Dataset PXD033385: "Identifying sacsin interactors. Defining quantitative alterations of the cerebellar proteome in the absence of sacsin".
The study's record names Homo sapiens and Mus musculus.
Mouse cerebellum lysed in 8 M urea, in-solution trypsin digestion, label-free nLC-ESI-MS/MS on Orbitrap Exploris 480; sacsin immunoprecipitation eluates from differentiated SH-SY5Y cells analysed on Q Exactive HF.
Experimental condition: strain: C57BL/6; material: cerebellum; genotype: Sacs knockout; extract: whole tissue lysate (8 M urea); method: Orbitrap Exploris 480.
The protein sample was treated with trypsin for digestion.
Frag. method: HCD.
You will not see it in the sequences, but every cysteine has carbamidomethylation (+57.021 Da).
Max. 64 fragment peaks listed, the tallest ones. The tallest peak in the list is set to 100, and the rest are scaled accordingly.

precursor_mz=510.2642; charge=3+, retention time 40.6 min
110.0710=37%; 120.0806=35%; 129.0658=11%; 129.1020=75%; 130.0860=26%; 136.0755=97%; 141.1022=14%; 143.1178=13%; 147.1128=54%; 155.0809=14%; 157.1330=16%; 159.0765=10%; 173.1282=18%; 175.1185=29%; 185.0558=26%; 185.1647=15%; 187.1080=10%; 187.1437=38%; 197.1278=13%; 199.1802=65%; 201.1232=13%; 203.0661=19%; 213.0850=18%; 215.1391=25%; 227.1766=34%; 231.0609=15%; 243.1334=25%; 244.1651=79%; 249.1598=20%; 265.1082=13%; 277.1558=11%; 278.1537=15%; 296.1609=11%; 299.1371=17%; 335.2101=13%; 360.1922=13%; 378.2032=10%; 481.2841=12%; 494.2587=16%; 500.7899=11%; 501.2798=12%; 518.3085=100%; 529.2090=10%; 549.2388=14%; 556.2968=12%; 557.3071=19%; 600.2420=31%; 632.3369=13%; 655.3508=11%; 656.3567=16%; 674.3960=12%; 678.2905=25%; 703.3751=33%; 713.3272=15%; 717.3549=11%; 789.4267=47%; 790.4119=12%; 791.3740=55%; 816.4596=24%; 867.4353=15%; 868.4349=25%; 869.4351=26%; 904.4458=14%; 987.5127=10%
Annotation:
129.10 y1-H2O
147.11 y1
703.38 y6
600.24 b6
130.09 y1-NH3
816.46 y7
713.33 b7
632.34 y5
500.79 y9^2+
529.21 b5
Proposed peptide: QAE[Dehydrated]AM[Oxidation]ALLAEAERK (0.35) / other (0.65)
Neutral mass: 1527.771 Da